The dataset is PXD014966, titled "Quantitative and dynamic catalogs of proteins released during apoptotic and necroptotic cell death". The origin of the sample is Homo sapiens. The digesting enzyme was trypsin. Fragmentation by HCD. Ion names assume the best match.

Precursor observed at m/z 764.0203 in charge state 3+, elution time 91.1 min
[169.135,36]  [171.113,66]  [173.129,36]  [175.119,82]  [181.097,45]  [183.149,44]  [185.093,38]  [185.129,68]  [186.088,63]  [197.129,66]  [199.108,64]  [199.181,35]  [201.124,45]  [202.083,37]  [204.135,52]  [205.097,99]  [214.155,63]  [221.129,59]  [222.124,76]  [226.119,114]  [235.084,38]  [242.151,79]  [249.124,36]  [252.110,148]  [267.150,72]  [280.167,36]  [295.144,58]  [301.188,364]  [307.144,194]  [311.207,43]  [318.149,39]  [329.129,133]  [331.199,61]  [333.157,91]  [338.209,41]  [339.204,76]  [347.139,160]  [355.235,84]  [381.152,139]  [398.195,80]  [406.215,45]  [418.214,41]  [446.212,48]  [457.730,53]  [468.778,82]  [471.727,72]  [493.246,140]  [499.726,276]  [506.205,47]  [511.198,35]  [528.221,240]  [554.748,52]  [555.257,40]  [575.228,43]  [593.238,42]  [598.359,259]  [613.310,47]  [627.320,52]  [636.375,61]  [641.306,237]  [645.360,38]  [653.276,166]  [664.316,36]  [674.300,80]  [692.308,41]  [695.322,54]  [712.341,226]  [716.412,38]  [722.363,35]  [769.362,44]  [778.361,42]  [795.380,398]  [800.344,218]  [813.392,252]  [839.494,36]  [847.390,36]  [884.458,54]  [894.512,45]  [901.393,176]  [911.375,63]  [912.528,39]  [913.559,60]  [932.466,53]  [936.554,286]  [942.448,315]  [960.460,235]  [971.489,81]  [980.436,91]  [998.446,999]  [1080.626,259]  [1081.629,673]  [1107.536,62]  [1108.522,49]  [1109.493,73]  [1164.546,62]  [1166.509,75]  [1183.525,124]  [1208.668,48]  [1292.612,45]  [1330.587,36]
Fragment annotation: y(2) (307.14) | y(3) (406.22) | y(4) (493.25) | y(5) (653.28) | y(6) (800.34) | y(7) (901.39) | y(8) (998.45) | y(8) 2+ (499.73) | y(10) (1183.53) | y(11) (1330.59) | b(2) (252.11) | b(3) (381.15) | b(4) (528.22) | b(5) (641.31) | b(6) (712.34) | b(7) (813.39) | b(8) (960.46) | b(9) (1107.54) | b(10) (1164.55) | b(11) (1292.61) | y(8)-H2O (980.44) | y(9)-H2O 2+ (554.75) | y(10)-NH3 (1166.51) | b(2)-NH3 (235.08) | b(4)-NH3 (511.20) | b(7)-H2O (795.38) | b(7)-H2O 2+ (398.20) | b(8)-H2O (942.45) | b(8)-H2O 2+ (471.73) | a(5) (613.31) | a(8) (932.47) | internal-PT-CO (171.11) | internal-PT-H2O (181.10) | internal-IA (185.13) | internal-GQ (186.09) | internal-PT (199.11) | internal-FG (205.10) | internal-TF-CO (221.13) | internal-QP (226.12) | internal-TF (249.12) | internal-FF-CO (267.15) | internal-FF (295.14) | internal-C[Carbamidomethyl]SV-H2O (329.13) | internal-FGQ (333.16) | internal-C[Carbamidomethyl]SV (347.14) | internal-PTFC[Carbamidomethyl] (506.21) | internal-PTFC[Carbamidomethyl]S (593.24) | internal-PTFC[Carbamidomethyl]SV (692.31)
Assignment: NHEFIATFFGQPTFC[Carbamidomethyl]SVC[Carbamidomethyl]K
Chance of being right: 99%
Molecular formula: C104H148N26O29S2
Theoretical neutral mass: 2289.0347 Da
Matched intensity: 60%
Cleavages seen: 16 of 18
From protein: Protein kinase C delta type (PRKCD, Q05655)
Precursor neutral mass: 2289.039 Da
Order not fixed by the main ion series: N1-H2, C18-K19